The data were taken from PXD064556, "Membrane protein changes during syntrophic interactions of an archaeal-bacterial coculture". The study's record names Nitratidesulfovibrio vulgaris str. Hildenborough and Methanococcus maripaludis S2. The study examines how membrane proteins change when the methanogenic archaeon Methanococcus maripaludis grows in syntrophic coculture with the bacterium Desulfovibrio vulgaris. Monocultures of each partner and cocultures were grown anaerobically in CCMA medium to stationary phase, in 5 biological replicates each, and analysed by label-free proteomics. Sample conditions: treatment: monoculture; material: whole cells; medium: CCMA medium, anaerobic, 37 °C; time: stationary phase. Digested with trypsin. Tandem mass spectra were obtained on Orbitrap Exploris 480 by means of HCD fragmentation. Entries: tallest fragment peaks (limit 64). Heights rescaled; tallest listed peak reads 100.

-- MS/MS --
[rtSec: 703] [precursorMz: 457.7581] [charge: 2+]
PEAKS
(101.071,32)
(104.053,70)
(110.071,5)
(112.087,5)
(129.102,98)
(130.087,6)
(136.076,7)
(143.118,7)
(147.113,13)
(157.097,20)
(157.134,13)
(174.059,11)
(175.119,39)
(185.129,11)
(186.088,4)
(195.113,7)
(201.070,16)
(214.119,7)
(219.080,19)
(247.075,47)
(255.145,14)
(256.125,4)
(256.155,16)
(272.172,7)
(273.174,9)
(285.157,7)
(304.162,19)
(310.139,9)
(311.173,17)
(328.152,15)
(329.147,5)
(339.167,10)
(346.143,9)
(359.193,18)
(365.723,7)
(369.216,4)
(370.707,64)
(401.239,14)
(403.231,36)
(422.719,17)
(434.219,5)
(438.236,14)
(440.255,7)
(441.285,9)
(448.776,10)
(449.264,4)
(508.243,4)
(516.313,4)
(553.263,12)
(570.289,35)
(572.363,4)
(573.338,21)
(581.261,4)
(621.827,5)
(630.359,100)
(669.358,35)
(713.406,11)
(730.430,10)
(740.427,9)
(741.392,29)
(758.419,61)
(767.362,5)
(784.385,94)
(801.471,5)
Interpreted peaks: y1 +R 175.119, y2 +E 304.162, y3 +V 403.231, y4 +I 516.313, y5 +G 573.338, y6 +G 630.359, y7 +Q 758.419, b2 +GV 157.097, b3 +Q 285.157, y7-17 741.392, y7-18^2 370.707, a2 129.102, int(QG) 186.088, immonium Q 101.071, immonium R-17 112.087
Sequence: GVQGGIVER
How sure: 99%
Not ruled out: none close
Modified residues: none
Elemental formula: C38H67N13O13
Theoretical neutral mass: 913.4981 Da
Mass error: +3.8 ppm
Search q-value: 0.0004
Protein match: Nitrogen regulatory protein P-II (glnK2, Q6M150)
Organism: Methanococcus maripaludis
Probably mixed in: MDVNPPDK [z=2] - y1 147.113, b2 247.075, b3 346.143, y3 359.193, y5 570.289, y6 669.358, y7 784.385